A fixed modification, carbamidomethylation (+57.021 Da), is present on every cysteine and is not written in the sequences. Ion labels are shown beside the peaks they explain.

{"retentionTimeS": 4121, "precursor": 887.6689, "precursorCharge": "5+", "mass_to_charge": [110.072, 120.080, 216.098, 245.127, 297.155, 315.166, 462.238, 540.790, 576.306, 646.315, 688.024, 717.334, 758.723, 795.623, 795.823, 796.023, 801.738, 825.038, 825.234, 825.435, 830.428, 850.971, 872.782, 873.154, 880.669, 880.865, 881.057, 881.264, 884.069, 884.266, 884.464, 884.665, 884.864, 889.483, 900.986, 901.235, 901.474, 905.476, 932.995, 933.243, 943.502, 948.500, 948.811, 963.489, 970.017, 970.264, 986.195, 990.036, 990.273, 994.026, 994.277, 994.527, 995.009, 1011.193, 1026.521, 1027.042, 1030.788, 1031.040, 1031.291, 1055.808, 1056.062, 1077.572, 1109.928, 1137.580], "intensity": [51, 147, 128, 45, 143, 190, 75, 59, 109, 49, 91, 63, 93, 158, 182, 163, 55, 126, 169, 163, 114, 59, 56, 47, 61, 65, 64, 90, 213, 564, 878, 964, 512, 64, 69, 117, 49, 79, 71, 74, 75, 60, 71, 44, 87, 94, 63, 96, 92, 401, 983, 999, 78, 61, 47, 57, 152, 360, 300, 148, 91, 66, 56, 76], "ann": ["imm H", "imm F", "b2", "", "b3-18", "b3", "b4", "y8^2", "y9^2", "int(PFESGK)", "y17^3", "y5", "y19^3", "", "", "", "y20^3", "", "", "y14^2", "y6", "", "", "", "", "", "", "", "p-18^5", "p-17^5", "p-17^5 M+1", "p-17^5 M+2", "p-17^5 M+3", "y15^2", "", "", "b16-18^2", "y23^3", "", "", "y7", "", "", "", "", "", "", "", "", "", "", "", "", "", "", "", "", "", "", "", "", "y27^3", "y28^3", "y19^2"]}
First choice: QSVFPFESGKPFKIQVLVEPDHFKVAVNDAHLLQYNHR, probable, 90%
Mods: none
Mass error: +0.2 ppm
Intensity explained: 46%
Protein: Galectin-3 (LGALS3, P17931)
Residues: 187-224
Species: Homo sapiens
Observed mass: 4433.308 Da

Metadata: Biological source: Homo sapiens. The peptides result from digestion with trypsin. Fragment ions were generated by HCD.